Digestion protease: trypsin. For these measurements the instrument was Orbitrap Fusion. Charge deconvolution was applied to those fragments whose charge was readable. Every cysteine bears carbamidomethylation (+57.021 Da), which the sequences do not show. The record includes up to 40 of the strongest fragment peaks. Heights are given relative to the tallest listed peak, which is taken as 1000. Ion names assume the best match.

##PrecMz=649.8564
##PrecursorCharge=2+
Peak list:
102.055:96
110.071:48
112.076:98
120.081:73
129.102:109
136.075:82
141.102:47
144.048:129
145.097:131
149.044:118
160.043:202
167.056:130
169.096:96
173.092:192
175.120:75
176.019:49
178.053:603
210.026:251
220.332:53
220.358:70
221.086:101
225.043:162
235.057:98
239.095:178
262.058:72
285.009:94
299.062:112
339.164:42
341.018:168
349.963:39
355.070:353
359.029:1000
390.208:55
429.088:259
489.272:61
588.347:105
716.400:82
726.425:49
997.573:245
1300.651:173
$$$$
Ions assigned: 102.055 immonium E; 145.097 a2; 173.092 b2; 175.120 y1; 390.208 y4; 489.272 y5; 588.347 y6; 716.400 y7; 997.573 y10
First choice: TAEPALQVVAGSR
How sure: 0.99
Theoretical neutral mass: 1297.6990 Da
Precursor mass error: -0.6 ppm
Matched intensity: 17%
Backbone bonds with an ion: 7 of 12
Precursor neutral mass: 1297.698 Da